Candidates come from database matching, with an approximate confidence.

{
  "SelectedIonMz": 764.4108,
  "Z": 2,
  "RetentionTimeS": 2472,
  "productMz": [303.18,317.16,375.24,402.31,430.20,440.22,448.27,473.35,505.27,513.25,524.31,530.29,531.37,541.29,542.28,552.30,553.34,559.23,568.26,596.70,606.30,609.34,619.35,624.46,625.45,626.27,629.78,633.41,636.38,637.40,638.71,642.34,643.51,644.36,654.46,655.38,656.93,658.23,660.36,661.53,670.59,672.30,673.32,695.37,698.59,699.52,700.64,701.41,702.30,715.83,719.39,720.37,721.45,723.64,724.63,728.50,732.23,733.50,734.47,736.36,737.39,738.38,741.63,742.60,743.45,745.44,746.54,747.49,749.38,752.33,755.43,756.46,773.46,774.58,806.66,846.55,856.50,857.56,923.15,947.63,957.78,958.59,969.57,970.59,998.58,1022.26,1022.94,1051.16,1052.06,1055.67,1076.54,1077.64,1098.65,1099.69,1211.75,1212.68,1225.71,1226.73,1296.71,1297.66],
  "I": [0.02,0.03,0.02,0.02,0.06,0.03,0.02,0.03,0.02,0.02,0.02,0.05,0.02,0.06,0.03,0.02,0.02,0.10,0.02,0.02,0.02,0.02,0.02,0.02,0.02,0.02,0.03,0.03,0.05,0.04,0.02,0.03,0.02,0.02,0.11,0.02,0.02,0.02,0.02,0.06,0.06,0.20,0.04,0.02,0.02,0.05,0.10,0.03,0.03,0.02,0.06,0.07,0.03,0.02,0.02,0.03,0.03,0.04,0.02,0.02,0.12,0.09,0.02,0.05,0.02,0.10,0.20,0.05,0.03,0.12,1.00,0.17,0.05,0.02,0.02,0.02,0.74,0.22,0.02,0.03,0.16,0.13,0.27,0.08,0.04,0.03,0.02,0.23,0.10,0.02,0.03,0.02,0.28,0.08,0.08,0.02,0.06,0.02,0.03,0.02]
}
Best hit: TSQIEITPQGGIAGR
Conf.: confident, 99%
Mods: none
Molecular formula: C64H110N20O23
Theoretical neutral mass: 1526.8053 Da
Cleavages seen: 9 of 14
Protein match: Type VII secretion protein EssC, C-terminal domain-containing protein (SAMN02745229_00377, A0A1M5SRS4)
Protein positions: 1254-1268
Organism: Butyrivibrio fibrisolvens
Observed mass: 1526.807 Da
Order taken from the database: T1-Q3, P8-Q9, G11-I12, G14-R15
Peaks accounted for: 303.18 is y3; 473.35 is y5; 530.29 is y6; 856.50 is y9; 969.57 is y10; 1098.65 is y11; 1211.75 is y12; 317.16 is b3; 430.20 is b4; 559.23 is b5; 672.30 is b6; 773.46 is b7; 998.58 is b9; 1225.71 is b12; 1296.71 is b13; 737.39 is y8-18; 541.29 is b5-18; 654.46 is b6-18; 402.31 is a4; 745.44 is a7; 673.32 is b6 isotope; 774.58 is b7 isotope; 857.56 is y9 isotope; 1099.69 is y11 isotope; 1212.68 is y12 isotope; 1226.73 is b12 isotope; 1297.66 is b13 isotope

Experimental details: The sample: medium: YCFA medium. Digestion enzyme: trypsin. Dissociation method: CID. MS2 resolution: low (0.5 m/z tolerance).